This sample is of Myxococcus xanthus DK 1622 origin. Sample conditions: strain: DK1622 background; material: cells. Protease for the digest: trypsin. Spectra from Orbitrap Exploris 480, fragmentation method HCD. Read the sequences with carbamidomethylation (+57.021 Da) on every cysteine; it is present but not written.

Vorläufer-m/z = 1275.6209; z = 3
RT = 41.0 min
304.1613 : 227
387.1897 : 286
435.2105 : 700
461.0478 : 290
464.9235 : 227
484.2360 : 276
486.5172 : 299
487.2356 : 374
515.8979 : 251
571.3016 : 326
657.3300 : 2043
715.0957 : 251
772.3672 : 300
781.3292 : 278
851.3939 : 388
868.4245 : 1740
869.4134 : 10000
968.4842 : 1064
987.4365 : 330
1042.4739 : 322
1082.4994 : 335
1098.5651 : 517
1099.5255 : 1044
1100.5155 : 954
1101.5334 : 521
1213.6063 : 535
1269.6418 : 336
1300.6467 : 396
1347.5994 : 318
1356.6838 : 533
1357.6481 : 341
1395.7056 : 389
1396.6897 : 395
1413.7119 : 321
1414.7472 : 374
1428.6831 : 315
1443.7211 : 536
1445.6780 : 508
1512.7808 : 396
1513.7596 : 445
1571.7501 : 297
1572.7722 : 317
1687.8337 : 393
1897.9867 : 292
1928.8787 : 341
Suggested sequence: LSDALANGDEILSLVAGSAVNQDGASSGLMVPN(+0.98)GPAQER
Reliability: probable
Modified residues: deamidation on N33 | Monoisotopic mass: 3823.8534 Da | From protein: Polyketide synthase (MXAN_4528, Q1D3S7) | Position in protein: 284-322 | Taxon: Myxococcus xanthus | Neutral mass: 3823.841 Da | Residues the ladder does not order: L1-A4, L5-A6, N7-I11, L12-V20, N21-D23, G24-S26, G28-M30, G34-Q37, E38-R39
Interpreted peaks: 304.1613 [y2]; 387.1897 [b4]; 435.2105 [y8^2+]; 571.3016 [b6]; 657.3300 [y6]; 772.3672 [y7]; 851.3939 [y8-H2O]; 869.4134 [y8]; 968.4842 [y9]; 1082.4994 [b11-NH3]; 1099.5255 [b11]; 1269.6418 [y12]; 1356.6838 [y13]; 1395.7056 [b14-NH3]; 1571.7501 [y16]; 1928.8787 [y19]